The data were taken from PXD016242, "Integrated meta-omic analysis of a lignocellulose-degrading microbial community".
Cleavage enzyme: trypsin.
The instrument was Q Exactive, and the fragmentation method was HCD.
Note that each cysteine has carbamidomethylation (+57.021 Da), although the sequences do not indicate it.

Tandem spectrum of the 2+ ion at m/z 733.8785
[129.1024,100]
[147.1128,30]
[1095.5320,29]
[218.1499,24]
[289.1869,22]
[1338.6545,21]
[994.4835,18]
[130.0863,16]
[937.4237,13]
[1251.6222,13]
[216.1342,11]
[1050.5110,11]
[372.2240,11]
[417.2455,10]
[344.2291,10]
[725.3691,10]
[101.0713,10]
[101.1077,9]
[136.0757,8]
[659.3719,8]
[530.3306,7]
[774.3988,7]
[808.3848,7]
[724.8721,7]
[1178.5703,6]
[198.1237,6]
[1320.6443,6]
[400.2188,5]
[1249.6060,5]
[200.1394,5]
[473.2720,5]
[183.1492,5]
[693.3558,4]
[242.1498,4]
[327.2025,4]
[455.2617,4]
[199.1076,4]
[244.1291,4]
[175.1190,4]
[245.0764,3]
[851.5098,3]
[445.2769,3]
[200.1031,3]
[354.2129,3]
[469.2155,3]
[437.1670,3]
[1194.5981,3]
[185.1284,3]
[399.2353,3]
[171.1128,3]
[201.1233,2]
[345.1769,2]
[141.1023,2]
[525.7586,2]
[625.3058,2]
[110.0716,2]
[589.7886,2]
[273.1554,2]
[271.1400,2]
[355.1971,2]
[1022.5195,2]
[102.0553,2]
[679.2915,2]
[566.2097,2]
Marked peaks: y1-H2O = 129.1024, y1 = 147.1128, y10 = 1095.5320, y2 = 218.1499, y3 = 289.1869, y13 = 1338.6545, y9 = 994.4835, y1-NH3 = 130.0863, b9 = 937.4237, y12 = 1251.6222, b2 = 216.1342, b10 = 1050.5110, b4 = 372.2240, y4 = 417.2455, a4 = 344.2291, prec-NH3++ = 725.3691, imm Q = 101.0713, a1 = 101.1077, imm Y = 136.0757, y6 = 659.3719, y5 = 530.3306, y7 = 774.3988, b8 = 808.3848, prec-H2O++ = 724.8721, b11 = 1178.5703, b2-H2O = 198.1237, b13 = 1320.6443, y4-NH3 = 400.2188, b12 = 1249.6060, y2-H2O = 200.1394, b5 = 473.2720, b7 = 693.3558, LQ internal = 242.1498, b5-H2O = 455.2617, b2-NH3 = 199.1076, SGV internal = 244.1291, DE internal = 245.0764, a5 = 445.2769, QA internal = 200.1031, b4-H2O = 354.2129, b9++ = 469.2155, TGYD internal = 437.1670, y11 = 1194.5981, y4-H2O = 399.2353, y2-NH3 = 201.1233, SGVT internal = 345.1769, b10++ = 525.7586, b12++ = 625.3058, b11++ = 589.7886, b3 = 273.1554, QAA internal = 271.1400, b4-NH3 = 355.1971, a10 = 1022.5195, imm E = 102.0553
Possible identities:
1) KSGVTGYDELQAAK [high, 99%]
Modifications: none
Chemical formula: C63H103N17O23
Precursor error: +0.8 ppm
Share of listed intensity explained: 95%
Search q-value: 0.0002
Source protein: Proposed homoserine kinase (Cthe_1292, A3DEZ5)
Position in protein: 371-384
Organism: Acetivibrio thermocellus
Precursor neutral mass: 1465.742 Da